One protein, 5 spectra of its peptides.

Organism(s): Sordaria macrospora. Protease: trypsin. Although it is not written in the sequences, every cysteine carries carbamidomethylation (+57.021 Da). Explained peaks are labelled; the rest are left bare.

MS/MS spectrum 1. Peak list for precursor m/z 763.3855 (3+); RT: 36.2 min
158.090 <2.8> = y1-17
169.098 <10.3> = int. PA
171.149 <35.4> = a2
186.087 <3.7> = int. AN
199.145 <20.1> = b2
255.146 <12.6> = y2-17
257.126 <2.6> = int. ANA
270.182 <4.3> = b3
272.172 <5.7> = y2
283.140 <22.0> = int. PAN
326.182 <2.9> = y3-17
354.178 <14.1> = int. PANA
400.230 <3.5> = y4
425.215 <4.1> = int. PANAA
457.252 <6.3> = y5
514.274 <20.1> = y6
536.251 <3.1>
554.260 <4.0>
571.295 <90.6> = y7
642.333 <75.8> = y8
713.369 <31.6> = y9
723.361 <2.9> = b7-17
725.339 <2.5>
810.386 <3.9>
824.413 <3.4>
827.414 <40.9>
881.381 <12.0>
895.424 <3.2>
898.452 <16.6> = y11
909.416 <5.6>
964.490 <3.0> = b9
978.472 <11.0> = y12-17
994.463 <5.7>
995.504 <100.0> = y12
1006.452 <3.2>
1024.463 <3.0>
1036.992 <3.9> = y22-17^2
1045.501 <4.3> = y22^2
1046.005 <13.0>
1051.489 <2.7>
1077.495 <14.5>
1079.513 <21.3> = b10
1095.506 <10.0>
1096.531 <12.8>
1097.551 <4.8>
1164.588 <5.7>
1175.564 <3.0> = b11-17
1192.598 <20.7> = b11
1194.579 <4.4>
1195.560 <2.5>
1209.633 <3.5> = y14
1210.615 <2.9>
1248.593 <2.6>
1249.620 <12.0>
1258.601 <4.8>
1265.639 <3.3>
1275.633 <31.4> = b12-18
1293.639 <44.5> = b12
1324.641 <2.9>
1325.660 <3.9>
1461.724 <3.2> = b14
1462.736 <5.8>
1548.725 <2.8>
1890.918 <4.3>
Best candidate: VVAENNLSHDLTPANAAGGGGAPR - 99%

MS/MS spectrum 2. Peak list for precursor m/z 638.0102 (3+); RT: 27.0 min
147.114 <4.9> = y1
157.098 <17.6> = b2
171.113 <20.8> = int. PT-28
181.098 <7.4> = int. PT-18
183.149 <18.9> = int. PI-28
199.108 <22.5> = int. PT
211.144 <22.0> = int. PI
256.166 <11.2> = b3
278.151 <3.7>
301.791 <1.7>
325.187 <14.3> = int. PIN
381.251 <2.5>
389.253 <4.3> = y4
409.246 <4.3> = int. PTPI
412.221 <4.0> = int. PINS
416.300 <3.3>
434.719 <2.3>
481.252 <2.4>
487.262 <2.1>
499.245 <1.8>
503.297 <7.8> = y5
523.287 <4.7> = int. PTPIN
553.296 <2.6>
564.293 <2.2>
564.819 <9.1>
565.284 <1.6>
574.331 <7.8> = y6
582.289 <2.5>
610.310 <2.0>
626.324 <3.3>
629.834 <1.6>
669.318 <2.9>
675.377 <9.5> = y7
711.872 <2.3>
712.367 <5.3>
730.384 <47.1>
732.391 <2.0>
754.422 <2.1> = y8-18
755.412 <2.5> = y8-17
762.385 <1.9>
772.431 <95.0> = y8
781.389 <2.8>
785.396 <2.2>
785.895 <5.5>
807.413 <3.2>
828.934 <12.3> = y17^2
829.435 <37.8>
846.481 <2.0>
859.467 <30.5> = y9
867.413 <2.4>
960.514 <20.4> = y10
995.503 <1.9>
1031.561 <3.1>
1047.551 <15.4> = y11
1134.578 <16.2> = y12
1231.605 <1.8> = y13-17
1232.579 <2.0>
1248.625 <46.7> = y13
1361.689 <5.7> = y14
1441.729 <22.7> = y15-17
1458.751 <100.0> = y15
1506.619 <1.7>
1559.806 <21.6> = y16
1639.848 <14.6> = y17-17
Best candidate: VGVPTPINSSTSPTANGGKK - 99%

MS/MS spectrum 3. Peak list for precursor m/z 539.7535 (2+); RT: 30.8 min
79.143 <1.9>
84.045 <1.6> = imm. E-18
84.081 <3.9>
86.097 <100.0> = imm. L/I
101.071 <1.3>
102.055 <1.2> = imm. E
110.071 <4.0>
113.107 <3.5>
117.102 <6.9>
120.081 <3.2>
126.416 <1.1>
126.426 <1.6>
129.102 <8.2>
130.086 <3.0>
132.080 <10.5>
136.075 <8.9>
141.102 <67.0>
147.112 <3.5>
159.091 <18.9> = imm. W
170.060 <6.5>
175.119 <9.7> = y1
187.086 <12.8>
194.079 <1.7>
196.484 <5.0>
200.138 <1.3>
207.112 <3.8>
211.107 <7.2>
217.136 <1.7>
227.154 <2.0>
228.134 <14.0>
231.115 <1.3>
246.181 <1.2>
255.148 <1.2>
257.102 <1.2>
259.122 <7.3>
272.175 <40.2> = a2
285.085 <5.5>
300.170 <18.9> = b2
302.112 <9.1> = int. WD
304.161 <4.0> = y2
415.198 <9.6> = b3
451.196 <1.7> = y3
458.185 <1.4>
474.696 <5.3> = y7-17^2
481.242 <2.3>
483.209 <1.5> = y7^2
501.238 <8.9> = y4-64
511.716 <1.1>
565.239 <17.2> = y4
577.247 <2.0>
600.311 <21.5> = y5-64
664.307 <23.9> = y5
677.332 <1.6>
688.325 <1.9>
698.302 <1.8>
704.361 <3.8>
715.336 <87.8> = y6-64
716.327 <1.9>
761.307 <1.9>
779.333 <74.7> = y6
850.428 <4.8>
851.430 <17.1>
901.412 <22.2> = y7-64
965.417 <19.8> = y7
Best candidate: IWDVNM(ox)ER - 99%

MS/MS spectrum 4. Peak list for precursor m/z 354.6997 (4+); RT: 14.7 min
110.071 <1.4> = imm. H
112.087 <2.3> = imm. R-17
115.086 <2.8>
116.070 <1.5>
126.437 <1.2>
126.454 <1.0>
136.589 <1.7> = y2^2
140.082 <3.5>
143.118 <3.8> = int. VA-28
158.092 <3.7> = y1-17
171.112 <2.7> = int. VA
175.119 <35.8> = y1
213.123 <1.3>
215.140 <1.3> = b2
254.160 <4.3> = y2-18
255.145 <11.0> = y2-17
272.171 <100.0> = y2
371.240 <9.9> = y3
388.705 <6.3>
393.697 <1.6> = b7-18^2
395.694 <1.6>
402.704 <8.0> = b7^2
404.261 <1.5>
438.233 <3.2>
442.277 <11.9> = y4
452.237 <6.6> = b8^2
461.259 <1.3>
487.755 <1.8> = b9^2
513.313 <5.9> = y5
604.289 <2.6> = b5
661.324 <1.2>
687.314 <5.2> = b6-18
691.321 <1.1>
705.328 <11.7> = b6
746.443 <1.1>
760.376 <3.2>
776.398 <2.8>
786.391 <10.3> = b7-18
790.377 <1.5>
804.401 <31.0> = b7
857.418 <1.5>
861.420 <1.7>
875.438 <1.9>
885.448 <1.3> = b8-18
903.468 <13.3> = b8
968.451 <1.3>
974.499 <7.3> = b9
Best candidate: LTHHDTVVAAVPR - 99%

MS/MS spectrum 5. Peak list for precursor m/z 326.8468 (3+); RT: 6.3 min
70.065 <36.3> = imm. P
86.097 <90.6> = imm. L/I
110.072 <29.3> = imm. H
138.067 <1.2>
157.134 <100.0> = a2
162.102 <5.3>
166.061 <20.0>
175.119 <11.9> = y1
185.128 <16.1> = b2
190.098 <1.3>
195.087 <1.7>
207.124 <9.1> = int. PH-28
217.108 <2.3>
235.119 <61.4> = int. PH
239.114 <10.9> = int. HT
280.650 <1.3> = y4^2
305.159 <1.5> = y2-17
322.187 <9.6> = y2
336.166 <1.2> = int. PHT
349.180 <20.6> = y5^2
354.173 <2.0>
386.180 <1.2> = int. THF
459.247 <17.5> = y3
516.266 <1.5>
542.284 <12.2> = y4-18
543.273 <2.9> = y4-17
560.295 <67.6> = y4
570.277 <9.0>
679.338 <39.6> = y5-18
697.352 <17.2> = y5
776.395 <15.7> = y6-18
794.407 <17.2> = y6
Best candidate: ALPHTHFR - 99%

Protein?
Protein phosphatase PP2A regulatory subunit B (SMACR_04241, A0A8S8ZUE0).

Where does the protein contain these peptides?
VVAENNLSHDLTPANAAGGGGAPR (127-150), ALPHTHFR (151-158), LTHHDTVVAAVPR (168-180), IWDVNMER (321-328), VGVPTPINSSTSPTANGGKK (404-423).

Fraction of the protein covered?
15% coverage, from 73 of 481 residues.